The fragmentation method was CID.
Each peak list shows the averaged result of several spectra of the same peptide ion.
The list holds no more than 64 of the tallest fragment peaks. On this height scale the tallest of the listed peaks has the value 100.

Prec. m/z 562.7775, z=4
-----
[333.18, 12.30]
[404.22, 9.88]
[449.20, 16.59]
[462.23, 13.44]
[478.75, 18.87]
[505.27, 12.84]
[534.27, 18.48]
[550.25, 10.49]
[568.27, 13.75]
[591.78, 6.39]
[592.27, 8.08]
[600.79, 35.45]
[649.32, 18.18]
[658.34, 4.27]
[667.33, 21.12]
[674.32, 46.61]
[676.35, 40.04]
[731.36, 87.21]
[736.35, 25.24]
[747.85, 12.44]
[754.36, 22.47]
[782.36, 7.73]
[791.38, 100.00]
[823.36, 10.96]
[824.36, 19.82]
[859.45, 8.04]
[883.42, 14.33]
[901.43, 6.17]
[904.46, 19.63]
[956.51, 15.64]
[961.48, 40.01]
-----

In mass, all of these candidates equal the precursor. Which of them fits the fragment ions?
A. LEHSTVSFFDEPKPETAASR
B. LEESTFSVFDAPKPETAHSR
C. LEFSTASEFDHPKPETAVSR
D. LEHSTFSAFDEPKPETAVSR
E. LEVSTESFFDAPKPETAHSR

Option A. Totals of matched b and y ions: 15 for A, 0 for B, 2 for C, 1 for D and 0 for E.

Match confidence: almost certain, 99%
Assignments: 333.18 -> y3; 404.22 -> y4; 478.75 -> y9 2+; 505.27 -> y5; 534.27 -> y10-H2O 2+; 550.25 -> b5-H2O; 568.27 -> b5; 591.78 -> y11-H2O 2+; 592.27 -> y11-NH3 2+; 600.79 -> y11 2+; 649.32 -> b6-H2O; 667.33 -> b6; 674.32 -> y12 2+; 731.36 -> y7; 736.35 -> b7-H2O; 747.85 -> y13 2+; 754.36 -> b7; 782.36 -> y14-H2O 2+; 791.38 -> y14 2+; 859.45 -> y8; 883.42 -> b8-H2O; 901.43 -> b8; 956.51 -> y9